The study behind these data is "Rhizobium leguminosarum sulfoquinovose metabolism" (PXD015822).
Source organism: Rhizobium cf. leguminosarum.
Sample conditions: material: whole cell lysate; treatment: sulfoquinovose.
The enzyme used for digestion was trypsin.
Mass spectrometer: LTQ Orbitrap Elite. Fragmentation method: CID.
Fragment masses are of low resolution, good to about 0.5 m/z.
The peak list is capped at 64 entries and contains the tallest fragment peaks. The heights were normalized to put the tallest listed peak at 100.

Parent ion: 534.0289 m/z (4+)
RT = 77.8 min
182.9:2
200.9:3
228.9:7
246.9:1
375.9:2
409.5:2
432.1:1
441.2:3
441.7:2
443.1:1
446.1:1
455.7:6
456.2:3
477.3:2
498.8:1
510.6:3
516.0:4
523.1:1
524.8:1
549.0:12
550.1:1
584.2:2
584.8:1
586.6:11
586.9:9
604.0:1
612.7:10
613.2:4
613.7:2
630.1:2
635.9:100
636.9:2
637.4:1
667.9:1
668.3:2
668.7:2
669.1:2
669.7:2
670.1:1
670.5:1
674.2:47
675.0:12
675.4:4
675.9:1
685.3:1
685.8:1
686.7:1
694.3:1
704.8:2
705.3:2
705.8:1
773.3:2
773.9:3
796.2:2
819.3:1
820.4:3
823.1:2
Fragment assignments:
612.7 → y11^2
773.3 → y14^2 +HAI
516.0 → y14^3
586.6 → y16^3 +LV
635.9 → y17^3 +F
674.2 → y18^3 +D
Leading candidate: IDFLVHAIGFSDKDELTGR
P(correct): 99%
Modified residues: none
Mass error: -1.7 ppm
Intensity explained: 58%
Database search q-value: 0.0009
Neutral mass: 2132.086 Da
Residues the ladder does not order: L4-V5, H6-I8, G9-R19